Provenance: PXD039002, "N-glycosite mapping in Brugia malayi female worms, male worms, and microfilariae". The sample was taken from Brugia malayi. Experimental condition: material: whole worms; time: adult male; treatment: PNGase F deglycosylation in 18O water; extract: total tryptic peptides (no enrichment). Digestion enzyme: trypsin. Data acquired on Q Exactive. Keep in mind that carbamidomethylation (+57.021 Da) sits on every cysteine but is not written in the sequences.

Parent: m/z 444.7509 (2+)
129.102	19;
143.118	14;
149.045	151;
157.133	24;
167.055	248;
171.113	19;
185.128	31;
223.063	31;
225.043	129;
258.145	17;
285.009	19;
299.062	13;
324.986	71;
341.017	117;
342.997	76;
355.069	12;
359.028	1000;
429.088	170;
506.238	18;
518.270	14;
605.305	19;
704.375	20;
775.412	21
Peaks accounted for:
y4	506.238
y5 +V	605.305
y6 +V	704.375
y7 +A	775.412
b2 +IA	185.128
y1-H2O	129.102
y2-NH3	258.145
a2	157.133
Candidate sequences:
* IAVVACQK - 90%
Elemental formula: C38H69N11O11S | Explained intensity: 8% | Bonds covered: 4 of 7 | Measured neutral mass: 887.487 Da | Residues whose order the peaks leave open: A5-K8